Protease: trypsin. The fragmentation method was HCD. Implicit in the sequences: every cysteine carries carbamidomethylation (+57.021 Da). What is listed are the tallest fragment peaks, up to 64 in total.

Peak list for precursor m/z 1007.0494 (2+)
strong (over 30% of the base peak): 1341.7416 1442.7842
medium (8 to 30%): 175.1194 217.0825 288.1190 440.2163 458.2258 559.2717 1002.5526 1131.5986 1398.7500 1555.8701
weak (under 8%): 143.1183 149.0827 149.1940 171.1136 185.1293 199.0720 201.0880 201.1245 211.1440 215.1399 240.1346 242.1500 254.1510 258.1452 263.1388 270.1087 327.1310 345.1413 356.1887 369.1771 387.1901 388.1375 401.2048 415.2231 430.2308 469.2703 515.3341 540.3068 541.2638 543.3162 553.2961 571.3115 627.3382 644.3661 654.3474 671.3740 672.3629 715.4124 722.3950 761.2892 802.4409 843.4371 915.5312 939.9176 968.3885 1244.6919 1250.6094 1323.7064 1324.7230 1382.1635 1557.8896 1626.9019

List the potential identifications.
GISEAITPLESLSAEQLVR
Posterior probability: 99%

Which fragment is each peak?
1341.7416 y12; 1442.7842 y13; 288.1190 int. SEA; 1555.8701 y14; 458.2258 b5; 1002.5526 y9; 175.1194 y1; 1131.5986 y10; 440.2163 b5-H2O; 217.0825 int. SE; 802.4409 y7; 515.3341 y4; 430.2308 a5; 915.5312 y8; 672.3629 b7; 369.1771 b4-H2O; 211.1440 int. PL; 1626.9019 y15; 571.3115 b6; 258.1452 b3; 240.1346 b3-H2O; 644.3661 y5; 270.1087 int. SEA-H2O; 543.3162 a6; 1324.7230 y12-NH3; 242.1500 int. QL; 401.2048 int. ISEA; 654.3474 b7-H2O; 715.4124 y6; 553.2961 b6-H2O; 671.3740 y12^2+; 1244.6919 y11; 171.1136 b2; 201.1245 int. IS; 1323.7064 y12-H2O; 387.1901 b4; 185.1293 int. AI; 215.1399 int. IT; 201.0880 int. EA; 143.1183 a2; 627.3382 y5-NH3; 540.3068 int. PLESL; 199.0720 int. SE-H2O; 415.2231 int. EAIT

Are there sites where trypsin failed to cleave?
Zero.

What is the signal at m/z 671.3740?
m/z 671.3740 is labelled y12^2+, which refers to the last 12 residues (PLESLSAEQLVR), charge 2+.

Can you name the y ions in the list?
y1, y4, y5, y6, y7, y8, y9, y10, y11, y12, y13, y14 and y15.

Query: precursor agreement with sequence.
m/z (calc) = 1007.0468; error = +2.6 ppm.